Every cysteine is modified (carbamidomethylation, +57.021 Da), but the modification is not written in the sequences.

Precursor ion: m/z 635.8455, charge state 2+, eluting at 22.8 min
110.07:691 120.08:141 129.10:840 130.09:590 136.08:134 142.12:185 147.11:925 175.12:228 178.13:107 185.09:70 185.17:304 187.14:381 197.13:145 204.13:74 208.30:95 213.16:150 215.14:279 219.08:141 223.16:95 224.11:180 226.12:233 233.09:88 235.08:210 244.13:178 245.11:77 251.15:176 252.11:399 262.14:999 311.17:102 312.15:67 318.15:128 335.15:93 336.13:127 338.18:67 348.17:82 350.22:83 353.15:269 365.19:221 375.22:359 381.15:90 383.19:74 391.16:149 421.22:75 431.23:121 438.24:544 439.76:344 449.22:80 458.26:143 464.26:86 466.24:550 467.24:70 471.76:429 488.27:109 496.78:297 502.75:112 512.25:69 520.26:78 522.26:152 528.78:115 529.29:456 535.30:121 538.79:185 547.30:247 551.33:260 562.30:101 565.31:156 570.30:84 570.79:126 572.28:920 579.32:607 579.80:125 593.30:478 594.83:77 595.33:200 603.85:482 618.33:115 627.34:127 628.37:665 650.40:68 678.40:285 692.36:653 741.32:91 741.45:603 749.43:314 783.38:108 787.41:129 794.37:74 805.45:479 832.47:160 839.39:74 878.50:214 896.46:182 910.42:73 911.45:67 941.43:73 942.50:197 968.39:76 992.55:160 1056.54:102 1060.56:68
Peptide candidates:
#1 ITNHLVAM(ox)IDK, probability 0.99
Mods: oxidation on M8
Elemental formula: C55H95N15O17S
Share of listed intensity explained: 75%
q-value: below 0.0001
Order taken from the database: I1-T2
Labelled peaks:
110.07  immonium H
129.10  y1-H2O
130.09  y1-NH3
147.11  y1
185.17  internal LV-CO
187.14  a2
197.13  b2-H2O
213.16  internal LV
215.14  b2
219.08  internal AM(ox)
223.16  internal HL-CO
224.11  internal NH-CO
244.13  y2-H2O
245.11  y2-NH3
251.15  internal HL
252.11  internal NH
262.14  y2
311.17  b3-H2O
312.15  b3-NH3
318.15  internal VAM(ox)
335.15  internal TNH-H2O
350.22  internal HLV
353.15  internal TNH
365.19  internal NHL
375.22  y3
431.23  internal LVAM(ox)
438.24  a4
439.76  y8-CH4SO++
449.22  b4-NH3
458.26  y4-CH4SO
464.26  internal NHLV
466.24  b4
471.76  y8++
496.78  y9-CH4SO++
520.26  y9-NH3++
522.26  y4
528.78  y9++
529.29  y5-CH4SO
551.33  a5
562.30  b5-NH3
570.30  y10-H2O++
570.79  y10-NH3++
579.32  b5
593.30  y5
603.85  parent-CH4SO++
627.34  parent-NH3++
628.37  y6-CH4SO
650.40  a6
678.40  b6
692.36  y6
741.45  y7-CH4SO
749.43  b7
805.45  y7
832.47  b8-CH4SO
896.46  b8
942.50  y8
992.55  y9-CH4SO
1056.54  y9

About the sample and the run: Digestion protease: trypsin. MS/MS on Q Exactive, fragmentation by HCD.